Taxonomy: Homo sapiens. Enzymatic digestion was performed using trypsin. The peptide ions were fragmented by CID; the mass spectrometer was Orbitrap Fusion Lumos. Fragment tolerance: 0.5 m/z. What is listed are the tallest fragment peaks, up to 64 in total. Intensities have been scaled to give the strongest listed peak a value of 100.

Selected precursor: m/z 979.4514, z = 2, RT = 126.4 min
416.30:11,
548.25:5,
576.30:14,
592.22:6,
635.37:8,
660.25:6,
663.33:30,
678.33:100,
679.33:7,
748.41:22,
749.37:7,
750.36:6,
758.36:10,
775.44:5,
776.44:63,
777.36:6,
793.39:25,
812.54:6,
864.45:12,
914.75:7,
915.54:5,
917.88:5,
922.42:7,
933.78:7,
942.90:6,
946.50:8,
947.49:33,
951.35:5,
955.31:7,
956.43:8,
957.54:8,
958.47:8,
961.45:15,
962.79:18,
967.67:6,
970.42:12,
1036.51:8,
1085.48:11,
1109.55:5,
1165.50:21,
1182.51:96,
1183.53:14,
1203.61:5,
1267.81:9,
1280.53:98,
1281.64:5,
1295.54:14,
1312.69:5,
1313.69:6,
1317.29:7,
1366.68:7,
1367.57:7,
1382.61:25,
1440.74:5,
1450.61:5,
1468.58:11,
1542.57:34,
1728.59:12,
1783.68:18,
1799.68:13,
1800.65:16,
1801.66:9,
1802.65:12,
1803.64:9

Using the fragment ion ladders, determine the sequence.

Precursor m/z 979.4514, charge 2+, neutral mass 1956.888 Da.

y fragments, read from the C-terminus, starting with one water and one proton (19.018):
y(n) 678.33: +659.31 = a gap (residues unknown)
y(n) 793.39: +115.06 = D
y(n) 922.42: +129.03 = E
y(n) 1085.48: +163.06 = Y
y(n) 1182.51: +97.03 = P
y(n) 1295.54: +113.03 = L/I
y(n) 1382.61: +87.07 = S
y(n) 1542.57: +159.96 = C(+57.02)
Gap from the last y ion to MH+: 415.33 = W with the terminal +229.16

b ions read from the N-terminal end; the starting point is a proton (1.007):
b1 416.30: +415.29 = W with the terminal +229.16
b2 576.30: +160.00 = C(+57.02)
b3 663.33: +87.03 = S
b4 776.44: +113.11 = L/I
b6 1036.51: +260.07 = maybe E + M, or F + L/I, or L/I + M(+15.99), or P + Y; order not shown
b8 1280.53: +244.02 = maybe D + E, or F + P, or L/I + M, or M(+15.99) + P; order not shown
b9 1367.57: +87.04 = S
b10 1468.58: +101.01 = T
b12 1783.68: +315.10 = maybe E + W; order not shown
Between the last b ion and the whole peptide (MH+ - H2O): 156.20 = R

That gives [TMT6plex]-WC[Carbamidomethyl]SLPYEDST{315.10}R; these steps do not settle the rest. L is written for L/I.

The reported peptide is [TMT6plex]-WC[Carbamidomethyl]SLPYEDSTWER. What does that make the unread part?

WE weighs 315.122, for the gap of 315.10.
Calculated mass 1956.888 Da; observed 1956.888 Da.

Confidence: near certain, 99%
Interpreted peaks: [(416.30, "b1"), (548.25, "a2"), (576.30, "b2"), (635.37, "a3"), (660.25, "y5-18"), (663.33, "b3"), (678.33, "y5"), (679.33, "y5 13C"), (748.41, "a4"), (758.36, "b4-18"), (775.44, "y6-18"), (776.44, "b4"), (777.36, "b4 13C"), (793.39, "y6"), (922.42, "y7"), (970.42, "prec-18^2+"), (1036.51, "b6"), (1085.48, "y8"), (1165.50, "b7 or y9-17"), (1182.51, "y9"), (1183.53, "y9 13C"), (1280.53, "b8"), (1281.64, "b8 13C"), (1295.54, "y10"), (1367.57, "b9"), (1382.61, "y11"), (1440.74, "a10"), (1450.61, "b10-18"), (1468.58, "b10"), (1542.57, "y12"), (1783.68, "b12")]